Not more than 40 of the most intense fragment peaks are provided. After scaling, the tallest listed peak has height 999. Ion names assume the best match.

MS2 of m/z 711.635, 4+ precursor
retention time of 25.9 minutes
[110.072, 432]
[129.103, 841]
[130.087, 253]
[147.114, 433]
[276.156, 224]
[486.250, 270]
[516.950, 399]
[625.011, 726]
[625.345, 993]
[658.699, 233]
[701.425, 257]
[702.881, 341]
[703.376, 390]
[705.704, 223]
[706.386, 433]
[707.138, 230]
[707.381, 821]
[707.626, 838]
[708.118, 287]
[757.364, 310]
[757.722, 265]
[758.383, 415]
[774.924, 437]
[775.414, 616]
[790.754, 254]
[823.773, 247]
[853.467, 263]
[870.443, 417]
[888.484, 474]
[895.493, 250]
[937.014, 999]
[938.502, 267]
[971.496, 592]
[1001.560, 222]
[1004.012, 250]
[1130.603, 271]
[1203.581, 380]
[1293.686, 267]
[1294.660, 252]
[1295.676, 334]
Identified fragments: y1 (147.114); y2 (276.156); y6 (701.425); y8 (895.493); y13^2+ (706.386); y14^2+ (774.924); y14^3+ (516.950); y17^2+ (888.484); y18^2+ (937.014); y18^3+ (625.011); y19^3+ (658.699); b7 (757.364); b8 (870.443); b9 (971.496); b9^2+ (486.250); b13 (1295.676); b22^3+ (757.722); b23^3+ (790.754); b24^3+ (823.773); y1-H2O (129.103); y1-NH3 (130.087); precursor-H2O^4+ (707.138); precursor-NH3^4+ (707.381); H immonium (110.072); y18^3+ isotope (625.345); precursor-NH3^4+ isotope (707.626)
Ranked matches: {"NSENRVGITPAGVHAFVQAGHQVVVEK": "almost certain"}
Mods: none | Formula: C124H199N39O38 | Calculated monoisotopic mass: 2842.4838 Da | Share of listed intensity explained: 73% | Cleavages seen: 13 of 26 | Source protein: Alanine dehydrogenase (DEACI_2540, A0A8S0WGR0) | Protein positions: 11-37 | Organism: Acididesulfobacillus acetoxydans | Precursor neutral mass: 2842.511 Da | Stretches of unproven order: N1-G7, A11-V13, A15-A19, G20-H21

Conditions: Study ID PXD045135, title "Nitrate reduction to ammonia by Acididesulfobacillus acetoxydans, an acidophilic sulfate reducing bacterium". In terms of species, the sample is from Acididesulfobacillus acetoxydans. Sample conditions: strain: DSM 29876; material: cells; medium: anoxic basal medium with glycerol and yeast extract; time: mid-exponential phase; treatment: sulfate as electron acceptor (20 mM sulfate). The digestion used trypsin. The fragmentation method was HCD, and the measurements were made on Orbitrap Exploris 480.